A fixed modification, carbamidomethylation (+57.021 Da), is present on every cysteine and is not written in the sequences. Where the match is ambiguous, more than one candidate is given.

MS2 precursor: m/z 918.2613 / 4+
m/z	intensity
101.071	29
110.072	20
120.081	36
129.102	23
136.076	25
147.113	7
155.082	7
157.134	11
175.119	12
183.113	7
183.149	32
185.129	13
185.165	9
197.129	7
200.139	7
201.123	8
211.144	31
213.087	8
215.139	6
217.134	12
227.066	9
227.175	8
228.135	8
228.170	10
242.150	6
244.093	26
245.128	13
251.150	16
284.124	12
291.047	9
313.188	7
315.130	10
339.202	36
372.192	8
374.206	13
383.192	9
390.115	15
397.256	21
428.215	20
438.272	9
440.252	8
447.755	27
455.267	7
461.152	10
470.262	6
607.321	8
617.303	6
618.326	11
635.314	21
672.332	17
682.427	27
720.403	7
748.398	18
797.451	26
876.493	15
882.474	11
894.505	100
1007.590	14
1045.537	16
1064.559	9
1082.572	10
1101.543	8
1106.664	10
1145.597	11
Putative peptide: LAQDPFPLYPGEVLEKDITPLQVVLPN(+0.98)TALHLK (0.90)
PTMs: deamidation on N27; Formula: C172H273N39O49; Share of listed intensity explained: 81%; Bonds covered: 13 of 32; Protein: Major vault protein (MVP, Q14764); Species: Homo sapiens; Precursor neutral mass: 3669.016 Da; Stretches of unproven order: L1-A2, P5-F6, P7-L8, P10-V23, T28-L30, H31-L32
Peak annotations:
imm. Q: 101.071
imm. H: 110.072
imm. F: 120.081
y1-H2O: 129.102
imm. Y: 136.076
y1: 147.113
int. PG: 155.082
a2: 157.134
int. PL-CO: 183.149
b2: 185.129
int. IT-H2O: 197.129
int. QV-CO: 200.139
int. PL: 211.144
int. DP: 213.087
int. IT: 215.139
int. PF-CO: 217.134
int. QV: 228.135
int. LQ: 242.150
int. QD: 244.093
int. PF: 245.128
int. LH: 251.150
int. PGE: 284.124
b3: 313.188
int. AQD: 315.130
int. PLQ: 339.202
int. PLY: 374.206
int. PGEV: 383.192
y3: 397.256
b4: 428.215
int. PLQV: 438.272
int. TPLQ: 440.252
y8^2: 447.755
int. PFPL: 455.267
int. PFPLY: 618.326
int. PN(+0.98)TALH: 635.314
b6: 672.332
y6: 682.427
y7: 797.451
y8-H2O: 876.493
b8: 882.474
y8: 894.505
y9: 1007.590
b9: 1045.537
y10: 1106.664

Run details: Organism(s): Homo sapiens. Recorded for this sample: material: primary fibroblasts; treatment: untreated control; extract: cytoplasmic fraction; method: LC-MS/MS data-dependent, Q Exactive, label-free. Proteolytic enzyme: trypsin. The spectra were recorded with HCD fragmentation.